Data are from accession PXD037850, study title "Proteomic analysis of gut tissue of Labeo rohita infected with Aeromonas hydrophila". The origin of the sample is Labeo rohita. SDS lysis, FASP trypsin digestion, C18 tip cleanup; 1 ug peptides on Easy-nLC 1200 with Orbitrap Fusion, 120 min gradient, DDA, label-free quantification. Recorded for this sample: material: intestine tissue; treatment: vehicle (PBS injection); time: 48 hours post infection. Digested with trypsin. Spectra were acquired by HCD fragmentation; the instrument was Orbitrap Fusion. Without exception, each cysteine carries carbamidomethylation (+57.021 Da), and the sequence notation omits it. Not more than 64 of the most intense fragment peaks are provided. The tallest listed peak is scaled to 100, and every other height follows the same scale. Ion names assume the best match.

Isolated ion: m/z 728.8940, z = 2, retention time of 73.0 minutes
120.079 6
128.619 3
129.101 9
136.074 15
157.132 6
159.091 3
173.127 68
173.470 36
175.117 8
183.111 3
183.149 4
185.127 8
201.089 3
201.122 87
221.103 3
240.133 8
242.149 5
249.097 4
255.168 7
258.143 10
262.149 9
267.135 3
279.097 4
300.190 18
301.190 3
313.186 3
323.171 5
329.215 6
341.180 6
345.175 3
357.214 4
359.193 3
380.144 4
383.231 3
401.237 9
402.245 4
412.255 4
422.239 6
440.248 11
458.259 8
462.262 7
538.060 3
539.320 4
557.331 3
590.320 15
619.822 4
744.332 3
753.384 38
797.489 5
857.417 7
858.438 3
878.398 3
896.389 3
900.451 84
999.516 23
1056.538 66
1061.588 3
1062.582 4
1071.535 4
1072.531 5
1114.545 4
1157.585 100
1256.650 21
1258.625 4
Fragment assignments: y1 +R (175.117); y2 +S (262.149); y4 +TV (462.262); y5 +Q (590.320); y6 +Y (753.384); y7 +F (900.451); y8 +V (999.516); y9 +G (1056.538); y10 +T (1157.585); y11 +V (1256.650); b2 +SL (201.122); b3 +V (300.190); b4 +T (401.237); b5 +G (458.259); y11-H2O²⁺ (619.822); b2-H2O (183.111); b5-H2O (440.248); b6-H2O (539.320); a2 (173.127); internal-VTG-H2O (240.133); internal-VTG (258.143); imm F (120.079); imm Y (136.074)
Best hit: SLVTGVFYQTVSR
Conf.: confident, 99%
Lower-ranked matches: none found
Chemical formula: C66H105N17O20
Explained intensity: 75%
Cleavages seen: 10 of 12
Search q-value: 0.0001
From protein: Tryptophan 2,3-dioxygenase (TDO2, A0A498NRY6)
Position in protein: 1262-1274